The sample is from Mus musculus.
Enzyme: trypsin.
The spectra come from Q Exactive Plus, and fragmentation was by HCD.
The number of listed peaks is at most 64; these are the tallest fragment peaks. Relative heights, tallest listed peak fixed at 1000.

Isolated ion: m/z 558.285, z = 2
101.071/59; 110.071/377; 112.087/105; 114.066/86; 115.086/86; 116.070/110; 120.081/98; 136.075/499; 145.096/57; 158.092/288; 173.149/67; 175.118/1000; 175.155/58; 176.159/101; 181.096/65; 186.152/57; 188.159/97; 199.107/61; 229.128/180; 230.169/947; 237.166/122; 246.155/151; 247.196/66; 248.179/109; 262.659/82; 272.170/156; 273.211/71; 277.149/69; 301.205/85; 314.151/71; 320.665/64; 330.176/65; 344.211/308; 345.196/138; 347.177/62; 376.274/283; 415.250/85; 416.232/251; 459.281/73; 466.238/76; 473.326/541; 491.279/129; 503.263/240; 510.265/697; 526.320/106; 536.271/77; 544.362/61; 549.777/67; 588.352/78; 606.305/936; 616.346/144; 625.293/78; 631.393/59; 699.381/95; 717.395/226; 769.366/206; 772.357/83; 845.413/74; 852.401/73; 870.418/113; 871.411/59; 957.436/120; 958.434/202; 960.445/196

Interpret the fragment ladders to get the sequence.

The precursor is at m/z 558.285, its charge is 2+, and its neutral mass is 1114.555 Da.

y ladder, starting at 19.018 for water plus a proton, read from the C-terminus:
y1 175.118: +156.100 = R
y2 246.155: +71.037 = A
y4 510.265: +264.110 = possibly T + Y
y5 625.293: +115.028 = D
y6 772.357: +147.064 = F
What is left from the last y ion to MH+: 343.21 = N with the terminal +229.16

b ladder as read from the N-terminus, with a proton (1.007) as the base:
b1 344.211: +343.204 = N with the terminal +229.16
b2 491.279: +147.068 = F
b3 606.305: +115.026 = D
b4 769.366: +163.061 = Y
b5 870.418: +101.052 = T
MH+ minus water minus the last b ion: 227.13 = possibly A + R, or L/I + N, or Q + V

Match = [TMT6plex]-NFDYTAR, mass (calc.) = 1114.561 Da.

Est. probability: 0.99
Explained peaks: [(175.118, "y(1)"), (246.155, "y(2)"), (510.265, "y(4)"), (625.293, "y(5)"), (772.357, "y(6)"), (344.211, "b(1)"), (491.279, "b(2)"), (606.305, "b(3)"), (769.366, "b(4)"), (870.418, "b(5)"), (158.092, "y(1)-NH3"), (229.128, "y(2)-NH3"), (330.176, "y(3)-NH3"), (852.401, "b(5)-H2O"), (549.777, "precursor-NH3^2"), (112.087, "imm. R-NH3"), (120.081, "imm. F"), (136.075, "imm. Y"), (230.169, "whole tag")]